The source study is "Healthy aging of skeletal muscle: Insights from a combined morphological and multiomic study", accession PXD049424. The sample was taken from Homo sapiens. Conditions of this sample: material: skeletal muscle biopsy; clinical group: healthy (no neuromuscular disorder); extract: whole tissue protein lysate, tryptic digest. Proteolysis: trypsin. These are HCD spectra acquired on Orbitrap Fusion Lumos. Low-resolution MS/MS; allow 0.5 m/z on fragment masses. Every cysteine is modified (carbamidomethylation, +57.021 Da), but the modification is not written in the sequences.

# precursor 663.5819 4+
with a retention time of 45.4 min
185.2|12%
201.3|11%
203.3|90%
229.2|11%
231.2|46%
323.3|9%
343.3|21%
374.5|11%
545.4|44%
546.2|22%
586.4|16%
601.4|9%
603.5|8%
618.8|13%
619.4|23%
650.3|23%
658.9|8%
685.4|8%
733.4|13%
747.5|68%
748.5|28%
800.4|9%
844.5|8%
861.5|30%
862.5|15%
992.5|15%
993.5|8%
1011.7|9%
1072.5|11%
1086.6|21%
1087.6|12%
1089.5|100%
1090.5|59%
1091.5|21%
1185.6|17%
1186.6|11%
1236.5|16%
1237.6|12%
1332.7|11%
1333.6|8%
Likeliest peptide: TEAGATVTVKDDQVFPMNPPKYDK [0.55] / TEGGATLTVKDDQVFPMNPPKYDK [0.35]
Another sequence also explains some of the peaks.
Neutral mass: 2650.298 Da
Interpreted peaks under the best match:
- y5, 650.3
- y6, 747.5
- y6^2+, 374.5
- y7, 861.5
- y8, 992.5
- y9, 1089.5
- y9^2+, 545.4
- y10, 1236.5
- y10^2+, 618.8
- y17^2+, 1011.7
- b2, 231.2
- b13^2+, 658.9
- y7-17, 844.5
- y9-17, 1072.5
- a2, 203.3
- y6 iso1, 748.5
- y7 iso1, 862.5
- y8 iso1, 993.5
- y9 iso1, 1090.5
- y10 iso1, 1237.6